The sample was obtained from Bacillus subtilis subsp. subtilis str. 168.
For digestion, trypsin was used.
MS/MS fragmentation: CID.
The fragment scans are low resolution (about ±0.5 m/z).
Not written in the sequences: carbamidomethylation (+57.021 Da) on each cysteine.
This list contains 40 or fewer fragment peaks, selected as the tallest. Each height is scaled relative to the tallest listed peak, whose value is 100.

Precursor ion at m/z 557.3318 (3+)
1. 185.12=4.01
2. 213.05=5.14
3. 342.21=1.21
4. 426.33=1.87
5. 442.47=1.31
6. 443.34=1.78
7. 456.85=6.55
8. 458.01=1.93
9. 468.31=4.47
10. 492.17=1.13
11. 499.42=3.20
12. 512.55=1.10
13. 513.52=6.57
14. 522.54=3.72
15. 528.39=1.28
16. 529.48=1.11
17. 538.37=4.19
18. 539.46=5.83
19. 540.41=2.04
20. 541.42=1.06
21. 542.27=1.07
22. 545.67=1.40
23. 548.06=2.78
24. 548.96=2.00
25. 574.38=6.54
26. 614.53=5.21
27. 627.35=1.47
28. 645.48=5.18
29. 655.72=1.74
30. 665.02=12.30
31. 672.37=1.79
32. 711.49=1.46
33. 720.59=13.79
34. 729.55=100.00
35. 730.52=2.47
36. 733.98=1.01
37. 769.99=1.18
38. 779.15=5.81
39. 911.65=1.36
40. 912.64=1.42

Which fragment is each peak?
- 729.55: y14(2+)
- 720.59: y14-18(2+)
- 665.02: y13(2+)
- 456.85: b8(2+)
- 574.38: y6
- 779.15: y15(2+)
- 614.53: y12(2+)
- 645.48: y7
- 213.05: b2
- 538.37: b5-18
- 185.12: a2
- 522.54: y10(2+)
- 499.42: y5-18

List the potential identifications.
{"LVETLAERIAGTVLGK": 0.99}

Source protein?
Dihydroneopterin aldolase (folB, P28823), residues 71 to 86.

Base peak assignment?
The peak at m/z 729.55 is y14(2+): the last 14 residues (ETLAERIAGTVLGK), charge 2+.

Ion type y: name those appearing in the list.
y6, y7, y10, y12, y13, y14 and y15.

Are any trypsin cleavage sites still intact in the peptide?
missed=1; after R8.